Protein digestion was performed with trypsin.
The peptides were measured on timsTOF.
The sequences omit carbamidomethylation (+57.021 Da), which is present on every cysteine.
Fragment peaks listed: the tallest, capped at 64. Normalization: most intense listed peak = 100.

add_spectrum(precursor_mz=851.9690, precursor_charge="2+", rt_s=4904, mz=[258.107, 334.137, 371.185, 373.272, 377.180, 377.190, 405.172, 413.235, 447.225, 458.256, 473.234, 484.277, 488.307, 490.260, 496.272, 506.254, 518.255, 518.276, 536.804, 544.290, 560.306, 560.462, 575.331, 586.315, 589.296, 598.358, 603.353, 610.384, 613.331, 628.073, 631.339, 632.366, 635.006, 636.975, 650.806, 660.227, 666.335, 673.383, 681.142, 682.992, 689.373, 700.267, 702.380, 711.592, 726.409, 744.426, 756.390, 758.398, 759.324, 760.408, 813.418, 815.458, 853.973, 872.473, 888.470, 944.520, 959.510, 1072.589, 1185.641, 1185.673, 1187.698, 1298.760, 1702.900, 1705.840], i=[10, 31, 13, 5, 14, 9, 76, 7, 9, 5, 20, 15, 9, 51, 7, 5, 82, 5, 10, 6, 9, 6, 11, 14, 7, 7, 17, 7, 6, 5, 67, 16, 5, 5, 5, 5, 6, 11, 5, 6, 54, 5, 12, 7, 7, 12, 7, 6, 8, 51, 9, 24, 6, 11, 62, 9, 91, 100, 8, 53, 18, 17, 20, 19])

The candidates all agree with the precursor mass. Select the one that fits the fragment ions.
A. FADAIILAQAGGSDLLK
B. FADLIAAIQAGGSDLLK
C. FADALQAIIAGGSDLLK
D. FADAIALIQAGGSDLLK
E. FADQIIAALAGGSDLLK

Candidate A, FADAIILAQAGGSDLLK.

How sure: 99%
Annotation:
258.107	ADA internal
334.137	b3+
373.272	y3+
377.180	a4+
405.172	b4+
413.235	DAII internal
488.307	y4+
490.260	a5+
518.255	b5+
536.804	y11++
575.331	y5+
613.331	b6-H2O+
631.339	b6+
632.366	y6+
689.373	y7+
726.409	b7-H2O+
744.426	b7+
760.408	y8+
815.458	b8+
888.470	y9+
959.510	y10+
1072.589	y11+
1185.673	y12+
1298.760	y13+